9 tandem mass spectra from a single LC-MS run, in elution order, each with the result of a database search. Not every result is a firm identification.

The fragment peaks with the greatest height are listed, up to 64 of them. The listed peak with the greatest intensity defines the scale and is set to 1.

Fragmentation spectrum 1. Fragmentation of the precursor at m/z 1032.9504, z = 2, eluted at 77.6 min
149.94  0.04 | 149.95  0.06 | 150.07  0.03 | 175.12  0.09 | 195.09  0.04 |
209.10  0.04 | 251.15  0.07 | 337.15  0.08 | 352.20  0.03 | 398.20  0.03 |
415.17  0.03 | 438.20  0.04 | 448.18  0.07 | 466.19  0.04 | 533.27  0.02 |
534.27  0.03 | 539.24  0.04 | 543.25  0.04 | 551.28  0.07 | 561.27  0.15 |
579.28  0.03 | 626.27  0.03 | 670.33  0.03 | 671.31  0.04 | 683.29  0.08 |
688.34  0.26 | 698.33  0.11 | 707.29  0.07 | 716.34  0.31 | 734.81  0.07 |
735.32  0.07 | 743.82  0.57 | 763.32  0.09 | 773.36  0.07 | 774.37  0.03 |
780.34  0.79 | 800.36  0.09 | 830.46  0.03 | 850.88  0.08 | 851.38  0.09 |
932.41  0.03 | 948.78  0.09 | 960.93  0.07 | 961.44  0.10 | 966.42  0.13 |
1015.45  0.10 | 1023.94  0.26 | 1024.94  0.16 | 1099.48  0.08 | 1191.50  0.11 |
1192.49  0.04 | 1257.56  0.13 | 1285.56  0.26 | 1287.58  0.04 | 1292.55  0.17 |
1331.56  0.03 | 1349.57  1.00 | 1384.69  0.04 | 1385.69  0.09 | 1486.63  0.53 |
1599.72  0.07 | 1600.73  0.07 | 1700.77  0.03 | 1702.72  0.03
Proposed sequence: GSGYTLHGTN[Ammonia-loss]GAWPGSGFC[Carbamidomethyl]R
How sure: moderate
Identified fragments: {"y1+": 175.12, "int(HG)": 195.09, "int(LH)": 251.15, "int(TLH)": 352.20, "a5+": 438.20, "b5-H2O+": 448.18, "b5+": 466.19, "y4+": 539.24, "a6+": 551.28, "b6-H2O+": 561.27, "b6+": 579.28, "y5+": 626.27, "y6+": 683.29, "a7+": 688.34, "b7-H2O+": 698.33, "b7+": 716.34, "y14-H2O++": 734.81, "y14-NH3++": 735.32, "y14++": 743.82, "y7-NH3+": 763.32, "b8+": 773.36, "y7+": 780.34, "y15++": 800.36, "y16++": 850.88, "y16++ isotope": 851.38, "y17++": 932.41, "y18++": 960.93, "y18++ isotope": 961.44, "y8+": 966.42, "parent-H2O++": 1023.94, "b12+": 1099.48, "y11+": 1191.50, "a13+": 1257.56, "b13+": 1285.56, "y12+": 1292.55, "y13-H2O+": 1331.56, "y13+": 1349.57, "y14+": 1486.63, "y15+": 1599.72, "y15+ isotope": 1600.73, "y16+": 1700.77}

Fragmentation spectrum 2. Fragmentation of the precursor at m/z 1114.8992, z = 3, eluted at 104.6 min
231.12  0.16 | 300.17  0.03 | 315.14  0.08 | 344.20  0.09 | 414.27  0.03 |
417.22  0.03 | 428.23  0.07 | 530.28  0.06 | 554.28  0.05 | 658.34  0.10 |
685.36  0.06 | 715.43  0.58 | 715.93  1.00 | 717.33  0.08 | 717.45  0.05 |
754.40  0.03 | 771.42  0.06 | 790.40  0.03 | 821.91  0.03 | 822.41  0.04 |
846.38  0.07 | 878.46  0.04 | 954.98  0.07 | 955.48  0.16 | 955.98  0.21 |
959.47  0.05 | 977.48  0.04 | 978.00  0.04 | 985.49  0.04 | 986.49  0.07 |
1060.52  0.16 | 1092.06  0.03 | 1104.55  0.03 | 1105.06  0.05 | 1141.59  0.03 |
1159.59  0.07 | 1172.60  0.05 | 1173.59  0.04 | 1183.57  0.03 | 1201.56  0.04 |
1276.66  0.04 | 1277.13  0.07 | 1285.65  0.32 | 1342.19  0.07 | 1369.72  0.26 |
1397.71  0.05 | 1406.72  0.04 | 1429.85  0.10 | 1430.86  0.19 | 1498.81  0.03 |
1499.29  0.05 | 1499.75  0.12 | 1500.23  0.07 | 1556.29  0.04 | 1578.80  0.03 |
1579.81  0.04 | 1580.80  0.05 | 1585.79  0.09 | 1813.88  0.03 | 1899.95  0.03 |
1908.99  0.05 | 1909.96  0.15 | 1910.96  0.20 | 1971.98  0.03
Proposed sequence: VMIWQIPEHGLHSNISEPLVTLEYHQNR selected as M+2
How sure: very strong
Formula: C150H230N42O43S; Theoretical neutral mass: 3339.6823 Da; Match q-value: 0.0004; From protein: Coronin (NEMVEDRAFT_v1g12130, A7SAI2); Organism: Nematostella vectensis; Order not fixed by the main ion series: V1-M2, P7-E8, H9-H12, S13-N14, S16-E17, P18-L19, E23-Y24, Q26-R28
Identified fragments: {"b2+": 231.12, "b3+": 344.20, "y3+": 417.22, "int(IWQ)": 428.23, "b4+": 530.28, "y4+": 554.28, "b5+": 658.34, "y11++": 685.36, "b6-NH3+": 754.40, "b6+": 771.42, "b14++": 821.91, "b14++ isotope": 822.41, "y6+": 846.38, "b15++": 878.46, "y7+": 959.47, "b17-H2O++": 977.48, "b17++": 986.49, "y8+": 1060.52, "y9-H2O+": 1141.59, "y9+": 1159.59, "y20++": 1172.60, "b10-H2O+": 1173.59, "y22-NH3++": 1277.13, "y22++": 1285.65, "y23++": 1342.19, "y11+": 1369.72, "y24-NH3++": 1397.71, "y13+": 1585.79, "y16+": 1899.95, "b17+": 1971.98}

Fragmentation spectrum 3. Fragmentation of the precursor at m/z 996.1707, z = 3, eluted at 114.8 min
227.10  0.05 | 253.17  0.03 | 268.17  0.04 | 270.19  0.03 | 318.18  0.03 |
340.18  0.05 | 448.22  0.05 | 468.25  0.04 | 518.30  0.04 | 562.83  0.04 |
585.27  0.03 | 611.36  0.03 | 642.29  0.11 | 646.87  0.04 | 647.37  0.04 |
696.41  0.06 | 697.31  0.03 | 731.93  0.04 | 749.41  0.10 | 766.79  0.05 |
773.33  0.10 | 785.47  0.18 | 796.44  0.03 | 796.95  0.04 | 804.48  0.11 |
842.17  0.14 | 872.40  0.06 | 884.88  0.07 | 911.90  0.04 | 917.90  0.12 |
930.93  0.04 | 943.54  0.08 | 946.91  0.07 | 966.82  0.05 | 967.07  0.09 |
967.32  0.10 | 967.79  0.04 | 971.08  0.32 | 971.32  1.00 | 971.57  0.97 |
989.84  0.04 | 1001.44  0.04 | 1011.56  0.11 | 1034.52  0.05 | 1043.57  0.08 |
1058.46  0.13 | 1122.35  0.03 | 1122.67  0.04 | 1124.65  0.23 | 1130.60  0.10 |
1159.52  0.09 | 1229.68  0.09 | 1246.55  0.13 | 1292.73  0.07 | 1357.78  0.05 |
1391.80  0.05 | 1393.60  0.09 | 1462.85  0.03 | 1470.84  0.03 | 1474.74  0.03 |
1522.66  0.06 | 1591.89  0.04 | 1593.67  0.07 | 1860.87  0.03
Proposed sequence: LRPSFLAPELPAVAEFSTGEVMGHSADR selected as M+2
How sure: very strong
Formula: C132H206N36O41S; Theoretical neutral mass: 2983.4862 Da; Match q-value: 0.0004; From protein: Trifunctional enzyme subunit beta, mitochondrial (NEMVEDRAFT_v1g120584, A7SJI9); Organism: Nematostella vectensis; Order not fixed by the main ion series: L1-R2, P3-A7, P8-E9, S25-R28
Identified fragments: {"b2-NH3+": 253.17, "int(PAV)": 268.17, "b2+": 270.19, "int(PEL)": 340.18, "y4+": 448.22, "int(PAVAE)": 468.25, "b10++": 562.83, "y5+": 585.27, "b11++": 611.36, "y6+": 642.29, "b12++": 646.87, "b12++ isotope": 647.37, "b13++": 696.41, "y13++": 697.31, "b14++": 731.93, "y7+": 773.33, "b7+": 785.47, "b15++": 796.44, "y8+": 872.40, "y18++": 930.93, "parent-NH3+++": 989.84, "y9+": 1001.44, "b9+": 1011.56, "y10+": 1058.46, "b10+": 1124.65, "y11+": 1159.52, "y12+": 1246.55, "b12+": 1292.73, "b13+": 1391.80, "y13+": 1393.60, "b14+": 1462.85, "y14+": 1522.66, "b15+": 1591.89, "y15+": 1593.67, "y18+": 1860.87}

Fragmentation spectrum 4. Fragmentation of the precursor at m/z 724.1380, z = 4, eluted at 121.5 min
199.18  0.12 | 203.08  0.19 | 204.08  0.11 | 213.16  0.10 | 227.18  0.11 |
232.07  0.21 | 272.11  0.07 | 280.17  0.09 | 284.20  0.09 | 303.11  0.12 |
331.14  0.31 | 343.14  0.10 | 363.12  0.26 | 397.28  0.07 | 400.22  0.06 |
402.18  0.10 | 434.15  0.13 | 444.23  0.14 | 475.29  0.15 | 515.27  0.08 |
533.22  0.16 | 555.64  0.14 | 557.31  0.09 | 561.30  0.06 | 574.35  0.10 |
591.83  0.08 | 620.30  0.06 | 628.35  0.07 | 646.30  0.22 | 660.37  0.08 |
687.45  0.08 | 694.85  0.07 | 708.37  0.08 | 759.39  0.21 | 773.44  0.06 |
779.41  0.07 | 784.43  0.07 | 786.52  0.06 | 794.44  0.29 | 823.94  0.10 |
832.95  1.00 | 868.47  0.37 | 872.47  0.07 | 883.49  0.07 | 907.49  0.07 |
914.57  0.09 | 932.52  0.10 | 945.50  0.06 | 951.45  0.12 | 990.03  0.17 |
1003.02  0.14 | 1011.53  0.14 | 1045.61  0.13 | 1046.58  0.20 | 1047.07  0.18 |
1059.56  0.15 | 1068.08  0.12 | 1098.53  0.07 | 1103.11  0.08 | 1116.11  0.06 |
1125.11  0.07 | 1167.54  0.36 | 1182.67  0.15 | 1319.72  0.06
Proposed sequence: MAC[Carbamidomethyl]AVLLLDKAPTFHH[Carbamidomethyl]MQVLVNTVK
How sure: very weak
Lower-ranked matches: MAC[Carbamidomethyl]AVLLLDKAPTFH[Carbamidomethyl]HMQVLVNTVK, very weak; MAC[Carbamidomethyl]AVLLLDK[Carbamidomethyl]APTFHHMQVLVNTVK, very weak
Identified fragments (best match): {"b2+": 203.08, "int(AVL)": 284.20, "int(AC[Carbamidomethyl]A)": 303.11, "int(C[Carbamidomethyl]AV)": 331.14, "b3+": 363.12, "int(AVLL)": 397.28, "int(AC[Carbamidomethyl]AV)": 402.18, "b4+": 434.15, "int(C[Carbamidomethyl]AVL)": 444.23, "b5+": 533.22, "b6+": 646.30, "b7+": 759.39, "b8+": 872.47, "y16-NH3++": 945.50, "y17-NH3++": 1003.02, "y17++": 1011.53, "y18-NH3++": 1059.56, "y18++": 1068.08, "y19-NH3++": 1116.11}

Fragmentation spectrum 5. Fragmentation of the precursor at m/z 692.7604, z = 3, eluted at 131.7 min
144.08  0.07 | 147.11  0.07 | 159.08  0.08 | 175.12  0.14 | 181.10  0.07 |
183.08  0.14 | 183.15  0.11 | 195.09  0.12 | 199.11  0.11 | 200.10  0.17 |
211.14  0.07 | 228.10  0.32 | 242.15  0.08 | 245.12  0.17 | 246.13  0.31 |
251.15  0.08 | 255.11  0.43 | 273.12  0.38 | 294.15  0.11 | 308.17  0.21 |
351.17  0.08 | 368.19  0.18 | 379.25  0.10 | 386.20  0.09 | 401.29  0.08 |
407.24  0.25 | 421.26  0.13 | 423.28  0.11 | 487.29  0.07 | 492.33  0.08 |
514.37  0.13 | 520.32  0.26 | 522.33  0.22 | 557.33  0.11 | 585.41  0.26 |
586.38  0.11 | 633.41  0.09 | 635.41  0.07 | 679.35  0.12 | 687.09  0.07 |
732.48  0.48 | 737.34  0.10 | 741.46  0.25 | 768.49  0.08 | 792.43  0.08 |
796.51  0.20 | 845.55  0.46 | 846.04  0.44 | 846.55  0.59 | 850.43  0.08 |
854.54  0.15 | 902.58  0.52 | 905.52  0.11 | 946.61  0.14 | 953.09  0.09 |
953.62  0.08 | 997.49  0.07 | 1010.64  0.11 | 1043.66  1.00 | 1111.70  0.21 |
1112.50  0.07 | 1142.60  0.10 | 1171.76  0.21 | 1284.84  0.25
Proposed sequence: [Carbamidomethyl]-NTIVGHILKPTIFALLLR
How sure: strong
Formula: C98H166N26O23; Theoretical neutral mass: 2075.2619 Da; Precursor mass error: -1.2 ppm; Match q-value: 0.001; From protein: Uncharacterized protein (NEMVEDRAFT_v1g247592, A7SV43); Organism: Nematostella vectensis; Order not fixed by the main ion series: G5-H6
Identified fragments: {"a1+": 144.08, "y1+": 175.12, "int(PT-H2O)": 181.10, "int(GH)": 195.09, "int(PT)": 199.11, "a2+": 245.12, "int(HI)": 251.15, "b2-H2O+": 255.11, "b2+": 273.12, "int(VGH)": 294.15, "int(GHI)": 308.17, "b3-H2O+": 368.19, "b3+": 386.20, "y3+": 401.29, "int(IVGH)": 407.24, "int(GHIL)": 421.26, "y7++": 423.28, "int(HILK)": 492.33, "y4+": 514.37, "y9++": 522.33, "b10-NH3++": 557.33, "y5+": 585.41, "y10++": 586.38, "b6+": 679.35, "parent-NH3+++": 687.09, "y6+": 732.48, "b7+": 792.43, "y14++": 796.51, "y7+": 845.55, "y15++": 846.04, "y15++ isotope": 846.55, "y16++": 902.58, "b8+": 905.52, "y8+": 946.61, "y17++": 953.09, "y9+": 1043.66, "y10+": 1171.76, "y11+": 1284.84}

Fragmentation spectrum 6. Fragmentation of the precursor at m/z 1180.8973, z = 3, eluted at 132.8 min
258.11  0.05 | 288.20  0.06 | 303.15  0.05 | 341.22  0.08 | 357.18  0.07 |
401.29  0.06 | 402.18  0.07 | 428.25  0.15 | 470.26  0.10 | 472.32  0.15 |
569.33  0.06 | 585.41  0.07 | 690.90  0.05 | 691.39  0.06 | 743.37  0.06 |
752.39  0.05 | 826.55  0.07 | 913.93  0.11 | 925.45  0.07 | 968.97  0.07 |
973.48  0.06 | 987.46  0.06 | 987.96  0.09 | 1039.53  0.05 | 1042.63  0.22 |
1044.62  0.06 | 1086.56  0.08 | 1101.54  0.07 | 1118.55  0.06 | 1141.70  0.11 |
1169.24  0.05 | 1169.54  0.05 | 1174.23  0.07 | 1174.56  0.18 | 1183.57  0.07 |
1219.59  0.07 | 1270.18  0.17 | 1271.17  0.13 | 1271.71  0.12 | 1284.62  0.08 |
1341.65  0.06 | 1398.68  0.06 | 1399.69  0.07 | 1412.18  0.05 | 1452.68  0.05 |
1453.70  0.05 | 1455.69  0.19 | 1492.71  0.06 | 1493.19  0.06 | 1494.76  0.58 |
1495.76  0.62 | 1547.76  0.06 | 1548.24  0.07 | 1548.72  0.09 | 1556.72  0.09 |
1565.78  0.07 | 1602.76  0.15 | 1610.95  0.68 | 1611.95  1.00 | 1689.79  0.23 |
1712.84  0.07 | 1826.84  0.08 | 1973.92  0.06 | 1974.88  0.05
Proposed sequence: KLADQC[Carbamidomethyl]SGLQGFFIFHSFGGGTGSGFSSLLMER selected as M+2
How sure: strong
Formula: C158H236N42O47S2; Theoretical neutral mass: 3537.6809 Da; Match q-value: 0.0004; From protein: Tubulin alpha chain (NEMVEDRAFT_v1g242597, A7S3G2); Organism: Nematostella vectensis; Order not fixed by the main ion series: K1-D4, Q5-C6, S7-L9, G11-F13, G23-S24, G25-R33
Identified fragments: {"b4+": 428.25, "y18++": 913.93, "b16++": 925.45, "b17++": 968.97, "b9+": 973.48, "y19++": 987.46, "y19++ isotope": 987.96, "y9+": 1039.53, "b10+": 1101.54, "b22-H2O++": 1169.54, "parent-H2O+++": 1174.23, "parent-NH3+++": 1174.56, "y11+": 1183.57, "y23++": 1219.59, "y12+": 1284.62, "y13+": 1341.65, "y14+": 1398.68, "y27++": 1412.18, "b13+": 1452.68, "b13+ isotope": 1453.70, "y15+": 1455.69, "b14-H2O+": 1547.76, "b14+": 1565.78, "y16+": 1602.76, "y17+": 1689.79, "b15+": 1712.84, "y18+": 1826.84, "y19+": 1973.92}

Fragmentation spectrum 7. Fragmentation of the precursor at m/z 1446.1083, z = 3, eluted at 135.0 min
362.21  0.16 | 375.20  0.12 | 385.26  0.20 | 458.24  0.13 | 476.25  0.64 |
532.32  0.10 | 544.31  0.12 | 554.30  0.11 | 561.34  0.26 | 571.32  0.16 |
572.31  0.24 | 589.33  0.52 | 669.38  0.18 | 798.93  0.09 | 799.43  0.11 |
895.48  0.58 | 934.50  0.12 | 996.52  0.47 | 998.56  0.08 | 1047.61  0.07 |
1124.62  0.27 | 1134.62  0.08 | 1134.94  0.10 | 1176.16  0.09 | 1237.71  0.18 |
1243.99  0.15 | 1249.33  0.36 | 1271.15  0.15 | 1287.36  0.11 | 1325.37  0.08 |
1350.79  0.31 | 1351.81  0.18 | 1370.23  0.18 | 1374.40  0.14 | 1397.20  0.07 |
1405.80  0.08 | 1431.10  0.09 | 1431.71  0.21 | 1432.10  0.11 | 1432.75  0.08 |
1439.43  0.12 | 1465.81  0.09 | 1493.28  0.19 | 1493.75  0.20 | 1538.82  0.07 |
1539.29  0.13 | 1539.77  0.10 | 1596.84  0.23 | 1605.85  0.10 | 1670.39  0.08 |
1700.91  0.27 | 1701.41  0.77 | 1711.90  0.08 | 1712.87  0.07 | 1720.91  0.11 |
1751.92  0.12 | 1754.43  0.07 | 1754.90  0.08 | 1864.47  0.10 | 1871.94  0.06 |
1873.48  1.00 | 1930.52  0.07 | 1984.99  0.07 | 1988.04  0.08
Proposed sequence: TLFNIPFTPKVTLAHLTVVQ[Deamidated]ELC[Carbamidomethyl]DMDLLKTPEHFPIR selected as M+1
How sure: moderate
Lower-ranked matches: TLFNIPFTPKVTLAHLTVVQELC[Carbamidomethyl]DMDLLKTPEHFPIR selected as M+2, very weak
From protein: Vitellogenin (NEMVEDRAFT_v1g205229, A7S177); Organism: Nematostella vectensis
Identified fragments (best match): {"b3+": 362.21, "int(LFN)": 375.20, "y3+": 385.26, "b4-H2O+": 458.24, "b4+": 476.25, "y4+": 532.32, "y9-NH3++": 554.30, "a5+": 561.34, "b5-H2O+": 571.32, "b5-NH3+": 572.31, "b5+": 589.33, "y5+": 669.38, "y13++": 798.93, "y13++ isotope": 799.43, "y7+": 895.48, "b8+": 934.50, "y8+": 996.52, "y9+": 1124.62, "b21++": 1176.16, "y10+": 1237.71, "y34+++": 1325.37, "y11+": 1350.79, "b24++": 1370.23, "y35+++": 1374.40, "y12+": 1465.81, "b26++": 1493.28, "y26++": 1539.29, "y13+": 1596.84, "b29++": 1670.39, "y29++": 1701.41, "y14+": 1711.90, "b30++": 1720.91, "y30++": 1751.92, "y33++": 1930.52, "y16+": 1984.99}

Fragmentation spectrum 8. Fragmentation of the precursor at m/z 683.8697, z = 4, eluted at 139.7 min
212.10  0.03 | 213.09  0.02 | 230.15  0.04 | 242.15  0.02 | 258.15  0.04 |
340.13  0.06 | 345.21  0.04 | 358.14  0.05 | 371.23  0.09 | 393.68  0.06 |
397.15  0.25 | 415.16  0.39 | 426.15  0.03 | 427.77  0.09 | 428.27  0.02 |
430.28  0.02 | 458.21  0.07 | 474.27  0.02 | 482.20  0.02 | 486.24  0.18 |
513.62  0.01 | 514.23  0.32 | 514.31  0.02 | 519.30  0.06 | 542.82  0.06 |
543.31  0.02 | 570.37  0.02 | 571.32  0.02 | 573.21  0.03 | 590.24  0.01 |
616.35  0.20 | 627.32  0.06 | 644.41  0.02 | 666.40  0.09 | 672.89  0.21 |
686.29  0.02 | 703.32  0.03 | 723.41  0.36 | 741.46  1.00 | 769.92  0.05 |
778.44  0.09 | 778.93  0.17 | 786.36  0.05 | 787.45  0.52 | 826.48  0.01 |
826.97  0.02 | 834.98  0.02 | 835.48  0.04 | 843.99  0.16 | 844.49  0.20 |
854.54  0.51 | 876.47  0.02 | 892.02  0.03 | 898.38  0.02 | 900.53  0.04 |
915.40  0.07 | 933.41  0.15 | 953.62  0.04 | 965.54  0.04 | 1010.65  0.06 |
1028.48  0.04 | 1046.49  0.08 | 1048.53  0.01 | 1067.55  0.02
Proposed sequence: QGPC[Carbamidomethyl]FLTELIQTIFTEQRPK[Carbamidomethyl]IR
How sure: moderate
Identified fragments: {"int(IQ)": 242.15, "b4-NH3+": 426.15, "y6++": 427.77, "y8++": 542.82, "y4+": 570.37, "b5-NH3+": 573.21, "b5+": 590.24, "y9++": 616.35, "y10++": 672.89, "b6-NH3+": 686.29, "b6+": 703.32, "y11++": 723.41, "y12-H2O++": 778.44, "y12-NH3++": 778.93, "b7-H2O+": 786.36, "y12++": 787.45, "y13-H2O++": 834.98, "y13-NH3++": 835.48, "y13++": 843.99, "y13++ isotope": 844.49, "y14-NH3++": 892.02, "y14++": 900.53, "b8-H2O+": 915.40, "b8+": 933.41, "b9-H2O+": 1028.48, "b9+": 1046.49}

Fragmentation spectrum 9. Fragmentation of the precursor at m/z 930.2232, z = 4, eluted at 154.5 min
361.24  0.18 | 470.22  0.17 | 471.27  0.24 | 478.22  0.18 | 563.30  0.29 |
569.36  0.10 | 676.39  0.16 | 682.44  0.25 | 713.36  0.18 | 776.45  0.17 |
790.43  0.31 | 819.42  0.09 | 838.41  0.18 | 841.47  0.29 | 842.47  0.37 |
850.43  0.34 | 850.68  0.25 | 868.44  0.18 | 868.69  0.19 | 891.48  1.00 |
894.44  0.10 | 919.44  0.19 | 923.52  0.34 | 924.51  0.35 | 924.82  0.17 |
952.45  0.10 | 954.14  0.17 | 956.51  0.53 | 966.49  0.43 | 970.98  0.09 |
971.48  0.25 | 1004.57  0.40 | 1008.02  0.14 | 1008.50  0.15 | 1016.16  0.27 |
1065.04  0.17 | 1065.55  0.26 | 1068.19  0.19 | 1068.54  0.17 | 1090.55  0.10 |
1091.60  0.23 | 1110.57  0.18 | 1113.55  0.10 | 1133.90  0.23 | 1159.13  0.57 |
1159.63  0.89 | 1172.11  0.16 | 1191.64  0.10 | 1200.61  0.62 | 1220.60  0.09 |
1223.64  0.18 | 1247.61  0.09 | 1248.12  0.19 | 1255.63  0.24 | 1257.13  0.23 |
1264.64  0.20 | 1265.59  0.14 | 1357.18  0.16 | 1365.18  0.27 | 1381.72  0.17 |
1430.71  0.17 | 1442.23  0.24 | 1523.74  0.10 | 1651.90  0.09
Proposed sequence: RWLLLC[Carbamidomethyl]NPGLSDLIC[Carbamidomethyl]EKIEESWITNLSDLTK selected as M+1
How sure: weak
Identified fragments: {"y3+": 361.24, "int(PGLSD)": 470.22, "y5+": 563.30, "b4+": 569.36, "y6+": 676.39, "b5+": 682.44, "b12++": 713.36, "y7+": 790.43, "b6+": 842.47, "y8+": 891.48, "b7+": 956.51, "b16++": 970.98, "b16++ isotope": 971.48, "y9+": 1004.57, "b18++": 1091.60, "b9+": 1110.57, "b20++": 1220.60, "y21++": 1247.61, "y21++ isotope": 1248.12, "b21-NH3++": 1255.63, "b22++": 1357.18, "b14+": 1651.90}

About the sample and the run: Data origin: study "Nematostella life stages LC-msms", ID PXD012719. Taxon: Nematostella vectensis. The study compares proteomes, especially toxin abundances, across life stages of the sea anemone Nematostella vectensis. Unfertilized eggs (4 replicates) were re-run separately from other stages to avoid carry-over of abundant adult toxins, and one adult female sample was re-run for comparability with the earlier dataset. Protease for the digest: trypsin. Peptides were fragmented with HCD and the spectra were recorded on Q Exactive.